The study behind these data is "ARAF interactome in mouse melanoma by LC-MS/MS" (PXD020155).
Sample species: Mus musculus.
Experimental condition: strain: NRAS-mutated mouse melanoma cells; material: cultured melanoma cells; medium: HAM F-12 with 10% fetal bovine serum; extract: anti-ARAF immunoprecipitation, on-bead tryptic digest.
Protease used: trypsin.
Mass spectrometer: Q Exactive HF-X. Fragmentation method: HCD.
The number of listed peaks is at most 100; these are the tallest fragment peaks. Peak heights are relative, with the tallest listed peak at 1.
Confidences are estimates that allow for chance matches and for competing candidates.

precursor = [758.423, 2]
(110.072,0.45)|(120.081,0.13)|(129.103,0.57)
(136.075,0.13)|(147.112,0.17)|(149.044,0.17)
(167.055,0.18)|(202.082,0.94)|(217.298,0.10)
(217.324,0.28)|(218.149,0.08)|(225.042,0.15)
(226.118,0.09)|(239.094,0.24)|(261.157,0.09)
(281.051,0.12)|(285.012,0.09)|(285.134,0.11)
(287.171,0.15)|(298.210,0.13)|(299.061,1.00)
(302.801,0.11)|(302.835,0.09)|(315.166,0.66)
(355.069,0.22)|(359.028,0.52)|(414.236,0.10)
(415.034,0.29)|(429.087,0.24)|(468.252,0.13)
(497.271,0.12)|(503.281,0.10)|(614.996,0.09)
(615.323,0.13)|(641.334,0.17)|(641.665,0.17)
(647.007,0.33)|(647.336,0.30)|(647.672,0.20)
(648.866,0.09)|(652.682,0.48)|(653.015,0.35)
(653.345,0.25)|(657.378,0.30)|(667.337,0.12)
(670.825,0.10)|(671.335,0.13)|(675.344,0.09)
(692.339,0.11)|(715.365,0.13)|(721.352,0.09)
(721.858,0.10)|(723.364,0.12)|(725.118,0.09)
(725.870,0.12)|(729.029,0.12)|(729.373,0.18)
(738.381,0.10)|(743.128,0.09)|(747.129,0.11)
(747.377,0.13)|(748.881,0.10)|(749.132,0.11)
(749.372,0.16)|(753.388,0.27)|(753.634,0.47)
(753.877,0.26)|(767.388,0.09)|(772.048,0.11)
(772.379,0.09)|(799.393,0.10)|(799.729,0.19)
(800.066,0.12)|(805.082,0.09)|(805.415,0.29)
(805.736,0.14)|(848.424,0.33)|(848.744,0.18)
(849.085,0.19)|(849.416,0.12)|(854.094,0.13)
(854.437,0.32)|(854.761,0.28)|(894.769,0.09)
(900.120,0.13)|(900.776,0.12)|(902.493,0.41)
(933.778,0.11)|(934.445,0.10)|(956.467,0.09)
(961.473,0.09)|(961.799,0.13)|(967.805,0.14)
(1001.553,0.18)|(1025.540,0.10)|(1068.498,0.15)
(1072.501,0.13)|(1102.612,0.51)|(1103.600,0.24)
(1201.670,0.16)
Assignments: 147.112 (y1 +K) | 261.157 (y2 +N) | 503.281 (y4 +EI) | 902.493 (y8) | 1001.553 (y9 +V) | 1102.612 (y10 +T) | 1201.670 (y11 +V) | 202.082 (b2 +SN) | 315.166 (b3 +I) | 414.236 (b4 +V) | 129.103 (y1-H2O) | 497.271 (b5-H2O) | 287.171 (a3)
Ranked matches:
* SNIVTVGDVKEINK, confident
Intensity explained: 21%; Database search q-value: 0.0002; Protein match: Utrophin (Utrn, E9Q6R7); Taxon: Mus musculus